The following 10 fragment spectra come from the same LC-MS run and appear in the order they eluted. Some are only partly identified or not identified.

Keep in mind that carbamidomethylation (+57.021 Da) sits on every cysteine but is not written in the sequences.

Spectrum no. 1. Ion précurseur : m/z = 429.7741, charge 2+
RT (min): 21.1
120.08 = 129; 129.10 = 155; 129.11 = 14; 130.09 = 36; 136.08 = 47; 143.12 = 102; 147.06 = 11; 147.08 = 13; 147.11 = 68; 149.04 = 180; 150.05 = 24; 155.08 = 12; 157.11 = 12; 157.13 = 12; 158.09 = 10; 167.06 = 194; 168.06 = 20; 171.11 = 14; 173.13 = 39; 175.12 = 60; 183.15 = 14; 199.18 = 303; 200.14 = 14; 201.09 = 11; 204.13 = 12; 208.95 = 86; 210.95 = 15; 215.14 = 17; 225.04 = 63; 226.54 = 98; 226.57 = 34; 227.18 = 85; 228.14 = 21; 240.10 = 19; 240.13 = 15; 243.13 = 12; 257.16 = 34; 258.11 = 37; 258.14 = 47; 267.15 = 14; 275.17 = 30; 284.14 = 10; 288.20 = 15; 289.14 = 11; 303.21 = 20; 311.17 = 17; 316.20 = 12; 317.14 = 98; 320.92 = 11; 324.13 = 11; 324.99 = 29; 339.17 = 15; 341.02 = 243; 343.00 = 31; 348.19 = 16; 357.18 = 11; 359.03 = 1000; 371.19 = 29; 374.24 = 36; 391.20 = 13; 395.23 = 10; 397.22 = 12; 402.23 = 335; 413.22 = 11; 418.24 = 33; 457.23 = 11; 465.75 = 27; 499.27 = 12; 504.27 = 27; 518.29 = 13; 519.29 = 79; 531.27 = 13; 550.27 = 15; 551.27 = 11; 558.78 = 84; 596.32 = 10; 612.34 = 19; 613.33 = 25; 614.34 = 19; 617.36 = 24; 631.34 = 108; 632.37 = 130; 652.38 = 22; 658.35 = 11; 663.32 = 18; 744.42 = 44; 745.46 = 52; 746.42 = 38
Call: ILITDRK (prob. 90%)
Precursor mass error: +0.2 ppm; Intensity explained: 20%; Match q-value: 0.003; From protein: Chaperonin GroEL (groL, A0ABX5QTC8); Species: Fervidobacterium changbaicum; Measured neutral mass: 857.534 Da
Fragment assignments: 129.10 (y1-18), 129.11 (R immonium), 130.09 (y1-17), 147.11 (y1), 199.18 (a2), 227.18 (b2), 303.21 (y2), 418.24 (y3), 519.29 (y4), 632.37 (y5), 745.46 (y6)

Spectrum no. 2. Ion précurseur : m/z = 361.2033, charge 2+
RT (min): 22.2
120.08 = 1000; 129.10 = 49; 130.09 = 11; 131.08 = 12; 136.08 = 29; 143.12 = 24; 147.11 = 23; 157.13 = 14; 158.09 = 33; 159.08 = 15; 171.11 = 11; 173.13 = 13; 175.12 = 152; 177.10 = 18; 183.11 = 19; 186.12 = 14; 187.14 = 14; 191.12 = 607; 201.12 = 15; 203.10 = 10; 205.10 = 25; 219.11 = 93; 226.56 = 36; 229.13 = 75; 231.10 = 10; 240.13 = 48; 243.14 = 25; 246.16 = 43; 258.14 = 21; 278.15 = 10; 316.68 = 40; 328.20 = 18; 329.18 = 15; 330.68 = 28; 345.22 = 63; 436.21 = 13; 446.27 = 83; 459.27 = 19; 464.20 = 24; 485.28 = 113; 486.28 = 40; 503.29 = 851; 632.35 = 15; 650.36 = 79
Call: AFGTVAR (prob. 99%)
Precursor mass error: +0.2 ppm; Intensity explained: 91%; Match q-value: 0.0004; From protein: 3-methyl-2-oxobutanoate dehydrogenase subunit VorB (CBS1_01015, A0ABX5QPV0); Species: Fervidobacterium changbaicum; Measured neutral mass: 720.392 Da
Fragment assignments: 120.08 (F immonium), 131.08 (GT-28 internal), 143.12 (VA-28 internal), 158.09 (y1-17), 159.08 (GT internal), 171.11 (VA internal), 173.13 (TV-28 internal), 175.12 (y1), 177.10 (FG-28 internal), 183.11 (TV-18 internal), 191.12 (a2), 201.12 (TV internal), 205.10 (FG internal), 219.11 (b2), 229.13 (y2-17), 240.13 (GTV-18 internal), 243.14 (y5-18^2), 246.16 (y2), 258.14 (GTV internal), 316.68 (y6-18^2), 328.20 (y3-17), 345.22 (y3), 446.27 (y4), 485.28 (y5-18), 503.29 (y5), 632.35 (y6-18), 650.36 (y6)

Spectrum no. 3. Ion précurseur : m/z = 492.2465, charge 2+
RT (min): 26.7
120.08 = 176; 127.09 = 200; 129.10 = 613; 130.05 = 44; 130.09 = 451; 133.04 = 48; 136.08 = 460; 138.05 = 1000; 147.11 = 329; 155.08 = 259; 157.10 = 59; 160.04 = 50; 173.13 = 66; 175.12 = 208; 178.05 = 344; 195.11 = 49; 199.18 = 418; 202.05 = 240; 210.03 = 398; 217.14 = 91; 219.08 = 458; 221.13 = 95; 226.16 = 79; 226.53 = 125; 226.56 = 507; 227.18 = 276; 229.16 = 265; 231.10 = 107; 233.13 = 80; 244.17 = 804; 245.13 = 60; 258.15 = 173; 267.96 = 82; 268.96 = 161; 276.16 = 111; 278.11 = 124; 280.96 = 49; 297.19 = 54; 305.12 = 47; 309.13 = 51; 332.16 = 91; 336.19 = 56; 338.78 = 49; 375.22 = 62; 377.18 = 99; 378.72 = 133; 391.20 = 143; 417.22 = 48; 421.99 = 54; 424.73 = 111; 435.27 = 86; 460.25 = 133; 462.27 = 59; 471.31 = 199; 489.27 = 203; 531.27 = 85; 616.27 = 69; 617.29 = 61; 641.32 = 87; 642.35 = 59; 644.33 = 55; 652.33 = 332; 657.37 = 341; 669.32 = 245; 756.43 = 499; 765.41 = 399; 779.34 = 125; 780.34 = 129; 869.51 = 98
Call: AM[+15.9949]IYNVEK (prob. 99%)
Precursor mass error: -0.9 ppm; Intensity explained: 33%; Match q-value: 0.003; From protein: Thiamine ABC transporter substrate-binding protein (CBS1_09250, A0ABX5QUD6); Species: Fervidobacterium changbaicum; Measured neutral mass: 982.478 Da
Fragment assignments: 129.10 (y1-18), 130.09 (y1-17), 136.08 (Y immonium), 147.11 (y1), 155.08 (b2-64), 219.08 (b2), 245.13 (y4^2), 258.15 (y2-18), 276.16 (y2), 332.16 (b3), 375.22 (y3), 377.18 (YNV internal), 391.20 (IYN internal), 460.25 (p-64^2), 489.27 (y4), 652.33 (y5), 765.41 (y6)

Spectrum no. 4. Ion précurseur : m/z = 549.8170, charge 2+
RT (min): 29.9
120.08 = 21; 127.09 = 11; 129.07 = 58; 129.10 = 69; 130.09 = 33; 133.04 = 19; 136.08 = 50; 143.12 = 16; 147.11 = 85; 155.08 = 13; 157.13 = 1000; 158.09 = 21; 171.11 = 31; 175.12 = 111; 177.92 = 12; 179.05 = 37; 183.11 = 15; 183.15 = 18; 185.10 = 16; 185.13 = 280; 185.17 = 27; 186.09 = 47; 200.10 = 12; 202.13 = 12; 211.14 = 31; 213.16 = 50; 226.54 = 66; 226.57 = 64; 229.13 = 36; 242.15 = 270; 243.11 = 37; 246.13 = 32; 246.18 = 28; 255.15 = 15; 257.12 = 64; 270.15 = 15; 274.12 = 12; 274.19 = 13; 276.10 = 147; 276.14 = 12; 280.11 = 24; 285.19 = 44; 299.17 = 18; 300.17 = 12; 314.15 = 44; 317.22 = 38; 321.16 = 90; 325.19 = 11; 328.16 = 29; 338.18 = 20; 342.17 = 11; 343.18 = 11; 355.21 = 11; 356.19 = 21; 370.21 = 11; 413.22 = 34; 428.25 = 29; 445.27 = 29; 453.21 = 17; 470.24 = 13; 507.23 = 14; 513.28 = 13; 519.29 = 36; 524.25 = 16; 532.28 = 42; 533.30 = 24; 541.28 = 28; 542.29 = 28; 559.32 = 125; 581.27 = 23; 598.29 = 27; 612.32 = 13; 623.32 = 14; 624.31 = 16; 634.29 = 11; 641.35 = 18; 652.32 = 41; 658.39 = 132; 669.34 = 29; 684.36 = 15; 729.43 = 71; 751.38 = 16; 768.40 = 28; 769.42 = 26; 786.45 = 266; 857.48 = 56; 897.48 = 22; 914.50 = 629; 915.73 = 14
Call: AIGAGAVNQAVK (prob. 99%)
Precursor mass error: +0.1 ppm; Intensity explained: 69%; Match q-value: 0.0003; From protein: Stage V sporulation protein S (CBS1_03795, A0ABX5QR37); Species: Fervidobacterium changbaicum; Measured neutral mass: 1097.619 Da
Fragment assignments: 129.07 (GA internal), 129.10 (y1-18), 130.09 (y1-17), 143.12 (IG-28 internal), 147.11 (y1), 157.13 (a2), 171.11 (IG internal), 185.13 (b2), 186.09 (GAG internal), 200.10 (QA internal), 242.15 (b3), 243.11 (NQ internal), 246.18 (y2), 257.12 (GAGA internal), 299.17 (QAV internal), 314.15 (NQA internal), 317.22 (y3), 370.21 (b5), 413.22 (AVNQ internal), 428.25 (y4-17), 445.27 (y4), 542.29 (y5-17), 559.32 (y5), 658.39 (y6), 729.43 (y7), 769.42 (y8-17), 786.45 (y8), 857.48 (y9), 897.48 (y10-17), 914.50 (y10)

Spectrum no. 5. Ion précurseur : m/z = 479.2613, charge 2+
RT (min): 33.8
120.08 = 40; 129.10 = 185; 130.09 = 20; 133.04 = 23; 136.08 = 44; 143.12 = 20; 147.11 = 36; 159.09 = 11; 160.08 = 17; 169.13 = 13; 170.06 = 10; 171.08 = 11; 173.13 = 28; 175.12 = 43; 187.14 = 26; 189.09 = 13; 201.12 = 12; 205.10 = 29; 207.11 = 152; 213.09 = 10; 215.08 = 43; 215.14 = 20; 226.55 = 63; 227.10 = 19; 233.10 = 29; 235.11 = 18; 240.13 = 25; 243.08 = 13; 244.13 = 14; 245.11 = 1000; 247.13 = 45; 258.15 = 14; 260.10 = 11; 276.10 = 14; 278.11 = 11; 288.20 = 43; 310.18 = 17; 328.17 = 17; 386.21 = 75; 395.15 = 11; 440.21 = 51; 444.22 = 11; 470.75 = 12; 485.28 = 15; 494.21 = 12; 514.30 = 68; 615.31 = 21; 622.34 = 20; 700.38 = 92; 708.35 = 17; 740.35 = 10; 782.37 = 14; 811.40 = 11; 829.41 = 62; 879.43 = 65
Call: KEWPELR (prob. 80%); anything else (prob. 20%)
Measured neutral mass: 956.508 Da
Fragment assignments: 159.09 (W immonium), 175.12 (y1), 240.13 (b2-18), 258.15 (b2), 288.20 (y2), 444.22 (b3), 470.75 (p-17^2), 514.30 (y4), 700.38 (y5), 811.40 (y6-18), 829.41 (y6)

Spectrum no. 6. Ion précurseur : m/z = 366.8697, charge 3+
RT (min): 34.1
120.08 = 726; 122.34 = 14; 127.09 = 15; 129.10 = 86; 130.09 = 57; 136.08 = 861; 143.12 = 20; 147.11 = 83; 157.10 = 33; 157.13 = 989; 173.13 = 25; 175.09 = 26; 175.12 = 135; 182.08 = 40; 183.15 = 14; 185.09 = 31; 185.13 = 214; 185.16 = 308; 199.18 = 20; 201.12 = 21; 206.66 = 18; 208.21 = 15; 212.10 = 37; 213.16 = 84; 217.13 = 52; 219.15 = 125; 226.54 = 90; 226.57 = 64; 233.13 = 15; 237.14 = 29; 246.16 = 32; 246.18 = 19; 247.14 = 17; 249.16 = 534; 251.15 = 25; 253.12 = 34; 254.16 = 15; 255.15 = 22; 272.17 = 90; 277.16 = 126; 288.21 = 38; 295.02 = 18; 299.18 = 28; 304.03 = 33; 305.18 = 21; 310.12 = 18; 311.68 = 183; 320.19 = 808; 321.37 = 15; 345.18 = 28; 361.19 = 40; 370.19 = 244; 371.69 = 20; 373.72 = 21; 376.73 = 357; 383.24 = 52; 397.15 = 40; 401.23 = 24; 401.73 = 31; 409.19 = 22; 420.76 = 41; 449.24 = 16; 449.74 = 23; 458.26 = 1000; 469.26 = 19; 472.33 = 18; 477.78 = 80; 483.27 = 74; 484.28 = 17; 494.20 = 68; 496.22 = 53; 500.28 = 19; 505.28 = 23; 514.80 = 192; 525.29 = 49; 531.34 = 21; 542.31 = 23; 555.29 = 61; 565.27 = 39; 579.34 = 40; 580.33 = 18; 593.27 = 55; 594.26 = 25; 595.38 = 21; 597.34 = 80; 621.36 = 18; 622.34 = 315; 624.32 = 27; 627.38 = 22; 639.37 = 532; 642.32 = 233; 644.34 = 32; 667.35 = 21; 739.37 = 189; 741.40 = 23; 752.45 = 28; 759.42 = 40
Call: IVFPSGDHVK (prob. 95%)
Precursor mass error: +0.3 ppm; Intensity explained: 21%; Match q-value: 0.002; From protein: Spermidine/putrescine ABC transporter substrate-binding protein (CBS1_06005, A0AAE5XCF3); Species: Fervidobacterium changbaicum; Measured neutral mass: 1097.587 Da
Fragment assignments: 120.08 (F immonium), 129.10 (y1-18), 130.09 (y1-17), 147.11 (y1), 185.16 (a2), 213.16 (b2), 246.18 (y2), 361.19 (y7-18^2), 370.19 (y7^2), 383.24 (y3), 555.29 (y5), 624.32 (y6-18), 642.32 (y6), 739.37 (y7)

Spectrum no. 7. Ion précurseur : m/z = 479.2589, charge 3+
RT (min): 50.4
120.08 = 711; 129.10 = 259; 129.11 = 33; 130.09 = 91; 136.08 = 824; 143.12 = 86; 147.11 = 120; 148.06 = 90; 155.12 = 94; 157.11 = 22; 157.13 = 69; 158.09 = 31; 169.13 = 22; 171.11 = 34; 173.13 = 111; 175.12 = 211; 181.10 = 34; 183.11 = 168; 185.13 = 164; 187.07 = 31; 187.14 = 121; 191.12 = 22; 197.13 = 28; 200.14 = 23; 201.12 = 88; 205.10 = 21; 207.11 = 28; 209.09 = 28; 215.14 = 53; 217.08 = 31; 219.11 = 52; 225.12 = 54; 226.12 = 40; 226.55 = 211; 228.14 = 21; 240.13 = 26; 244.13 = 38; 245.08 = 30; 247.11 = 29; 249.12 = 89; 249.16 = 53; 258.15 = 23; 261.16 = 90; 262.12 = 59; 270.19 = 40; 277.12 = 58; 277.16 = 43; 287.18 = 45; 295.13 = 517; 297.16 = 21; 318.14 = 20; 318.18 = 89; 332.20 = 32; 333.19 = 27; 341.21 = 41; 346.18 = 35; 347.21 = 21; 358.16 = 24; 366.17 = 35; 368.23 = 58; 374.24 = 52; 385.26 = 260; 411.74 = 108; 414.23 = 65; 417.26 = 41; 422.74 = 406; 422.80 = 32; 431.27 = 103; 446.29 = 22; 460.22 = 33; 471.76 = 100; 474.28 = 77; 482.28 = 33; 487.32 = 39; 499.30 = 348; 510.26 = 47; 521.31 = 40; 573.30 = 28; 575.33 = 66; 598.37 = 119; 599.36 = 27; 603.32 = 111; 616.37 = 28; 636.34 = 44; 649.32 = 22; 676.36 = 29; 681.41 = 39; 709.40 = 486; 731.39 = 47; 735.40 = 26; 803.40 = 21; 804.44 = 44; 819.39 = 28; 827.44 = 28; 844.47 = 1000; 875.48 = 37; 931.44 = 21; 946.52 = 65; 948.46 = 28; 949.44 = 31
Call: RIFGETDELINK isolated at M+1 (prob. 99%)
Intensity explained: 21%; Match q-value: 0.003; From protein: Triosephosphate isomerase (tpiA, A0ABX5QTV0); Species: Fervidobacterium changbaicum; Measured neutral mass: 1434.755 Da (M+1 peak)
Fragment assignments: 120.08 (F immonium), 129.10 (y1-18), 129.11 (a1), 130.09 (y1-17), 147.11 (y1), 244.13 (y2-17), 261.16 (y2), 270.19 (b2), 374.24 (y3), 417.26 (b3), 446.29 (a4), 474.28 (b4), 487.32 (y4), 575.33 (a5), 598.37 (y5-18), 603.32 (b5), 616.37 (y5), 731.39 (y6), 819.39 (b7), 948.46 (b8)

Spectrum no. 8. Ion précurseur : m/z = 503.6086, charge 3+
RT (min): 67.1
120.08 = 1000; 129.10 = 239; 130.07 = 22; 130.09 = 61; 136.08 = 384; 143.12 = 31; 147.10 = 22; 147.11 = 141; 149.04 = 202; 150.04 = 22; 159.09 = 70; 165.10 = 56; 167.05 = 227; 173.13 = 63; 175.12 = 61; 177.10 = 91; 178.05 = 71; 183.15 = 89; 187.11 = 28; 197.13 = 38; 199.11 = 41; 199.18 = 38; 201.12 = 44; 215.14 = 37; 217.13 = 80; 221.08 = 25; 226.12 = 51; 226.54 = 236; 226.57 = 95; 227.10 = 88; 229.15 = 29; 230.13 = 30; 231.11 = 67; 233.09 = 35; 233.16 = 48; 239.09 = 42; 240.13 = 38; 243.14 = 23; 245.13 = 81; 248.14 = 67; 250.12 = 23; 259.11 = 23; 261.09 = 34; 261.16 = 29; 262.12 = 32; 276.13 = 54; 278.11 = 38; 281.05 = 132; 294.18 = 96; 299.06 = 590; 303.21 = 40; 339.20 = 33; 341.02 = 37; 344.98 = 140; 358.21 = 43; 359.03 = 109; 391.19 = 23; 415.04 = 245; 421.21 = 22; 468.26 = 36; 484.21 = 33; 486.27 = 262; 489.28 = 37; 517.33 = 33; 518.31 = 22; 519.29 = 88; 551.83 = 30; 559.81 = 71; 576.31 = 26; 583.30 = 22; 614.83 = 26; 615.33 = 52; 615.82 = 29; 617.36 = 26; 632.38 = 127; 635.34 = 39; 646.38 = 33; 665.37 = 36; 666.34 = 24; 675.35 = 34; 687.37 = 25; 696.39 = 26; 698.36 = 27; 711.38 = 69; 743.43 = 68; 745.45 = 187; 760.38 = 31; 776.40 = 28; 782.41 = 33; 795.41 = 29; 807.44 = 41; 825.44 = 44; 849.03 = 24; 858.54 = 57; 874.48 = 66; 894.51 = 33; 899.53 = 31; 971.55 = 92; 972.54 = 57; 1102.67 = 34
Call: YNEPFILITDRK (prob. 95%)
Precursor mass error: +0.3 ppm; Intensity explained: 32%; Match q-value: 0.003; From protein: Chaperonin GroEL (groL, A0ABX5QTC8); Species: Fervidobacterium changbaicum; Measured neutral mass: 1507.804 Da
Fragment assignments: 120.08 (F immonium), 129.10 (y1-18), 130.09 (y1-17), 136.08 (Y immonium), 147.11 (y1), 250.12 (a2), 261.09 (b2-17), 278.11 (b2), 303.21 (y2), 358.21 (PFI internal), 519.29 (y4), 551.83 (y9^2), 632.38 (y5), 745.45 (y6), 858.54 (y7), 1102.67 (y9)

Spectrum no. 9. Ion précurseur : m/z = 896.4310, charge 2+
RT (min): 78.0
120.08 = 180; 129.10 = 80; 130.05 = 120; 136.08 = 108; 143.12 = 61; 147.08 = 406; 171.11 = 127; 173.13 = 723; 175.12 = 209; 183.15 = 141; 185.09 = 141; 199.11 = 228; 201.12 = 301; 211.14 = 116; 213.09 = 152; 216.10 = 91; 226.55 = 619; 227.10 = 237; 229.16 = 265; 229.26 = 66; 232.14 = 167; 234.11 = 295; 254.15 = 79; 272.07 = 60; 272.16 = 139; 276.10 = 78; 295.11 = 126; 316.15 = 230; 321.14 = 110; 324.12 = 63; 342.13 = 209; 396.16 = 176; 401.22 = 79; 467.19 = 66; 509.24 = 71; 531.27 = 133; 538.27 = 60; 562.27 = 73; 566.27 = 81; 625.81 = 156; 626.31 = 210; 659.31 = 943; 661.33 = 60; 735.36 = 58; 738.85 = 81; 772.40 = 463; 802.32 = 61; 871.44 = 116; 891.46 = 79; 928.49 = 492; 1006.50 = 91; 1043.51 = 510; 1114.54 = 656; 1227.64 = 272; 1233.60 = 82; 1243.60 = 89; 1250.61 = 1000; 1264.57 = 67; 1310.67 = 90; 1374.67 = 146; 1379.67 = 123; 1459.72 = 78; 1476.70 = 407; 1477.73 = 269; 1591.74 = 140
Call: TVDPEPFDRPFGLSSQ (prob. 99%)
Precursor mass error: -0.0 ppm; Intensity explained: 37%; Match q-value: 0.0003; From protein: 4Fe-4S dicluster domain-containing protein (CBS1_01710, A0ABX5QQC3); Species: Fervidobacterium changbaicum; Measured neutral mass: 1790.847 Da
Fragment assignments: 120.08 (F immonium), 130.05 (y1-17), 147.08 (y1), 173.13 (a2), 201.12 (b2), 216.10 (y2-18), 234.11 (y2), 316.15 (b3), 321.14 (y3), 324.12 (DPE-18 internal), 342.13 (DPE internal), 625.81 (y11^2), 735.36 (y7), 738.85 (y13^2), 891.46 (y8), 1006.50 (y9), 1233.60 (y11-17), 1250.61 (y11), 1379.67 (y12), 1476.70 (y13), 1591.74 (y14)

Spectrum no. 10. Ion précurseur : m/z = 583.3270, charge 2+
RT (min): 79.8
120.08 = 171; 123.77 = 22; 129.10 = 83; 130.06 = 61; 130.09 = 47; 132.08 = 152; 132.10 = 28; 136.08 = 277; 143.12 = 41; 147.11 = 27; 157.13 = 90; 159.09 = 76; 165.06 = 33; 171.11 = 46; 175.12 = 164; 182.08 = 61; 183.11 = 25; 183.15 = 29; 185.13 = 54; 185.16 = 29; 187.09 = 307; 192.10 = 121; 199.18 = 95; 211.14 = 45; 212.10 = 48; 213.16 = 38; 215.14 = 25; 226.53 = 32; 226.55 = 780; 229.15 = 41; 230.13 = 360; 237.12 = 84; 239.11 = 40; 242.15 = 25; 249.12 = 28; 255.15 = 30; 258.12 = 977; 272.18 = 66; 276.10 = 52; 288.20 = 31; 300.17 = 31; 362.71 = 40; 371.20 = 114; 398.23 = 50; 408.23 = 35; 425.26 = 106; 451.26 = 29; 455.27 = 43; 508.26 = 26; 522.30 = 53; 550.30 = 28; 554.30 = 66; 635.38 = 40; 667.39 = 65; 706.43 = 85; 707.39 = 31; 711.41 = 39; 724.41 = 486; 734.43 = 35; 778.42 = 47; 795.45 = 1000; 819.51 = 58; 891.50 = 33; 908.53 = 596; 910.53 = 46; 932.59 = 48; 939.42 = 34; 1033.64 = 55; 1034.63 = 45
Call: AWIAGLEHIR (prob. 99%)
Precursor mass error: -0.8 ppm; Intensity explained: 56%; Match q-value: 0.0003; From protein: Asparagine--tRNA ligase (asnS, A0ABX5QS12); Species: Fervidobacterium changbaicum; Measured neutral mass: 1164.639 Da
Fragment assignments: 143.12 (GL-28 internal), 157.13 (IA-28 internal), 159.09 (W immonium), 171.11 (GL internal), 175.12 (y1), 185.13 (IA internal), 230.13 (a2), 242.15 (IAG internal), 258.12 (b2), 272.18 (WI-28 internal), 288.20 (y2), 300.17 (WI internal), 362.71 (y6^2), 371.20 (b3), 398.23 (y7^2), 425.26 (y3), 554.30 (y4), 667.39 (y5), 724.41 (y6), 778.42 (y7-17), 795.45 (y7), 891.50 (y8-17), 908.53 (y8)

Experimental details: The sample originates from Fervidobacterium changbaicum. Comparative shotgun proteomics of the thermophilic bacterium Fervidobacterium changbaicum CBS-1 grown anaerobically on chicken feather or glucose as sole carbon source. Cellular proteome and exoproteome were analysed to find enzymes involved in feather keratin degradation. The sample: strain: CBS-1; genome: CP026721. Digestion protease: trypsin. Acquired on Orbitrap Exploris 480.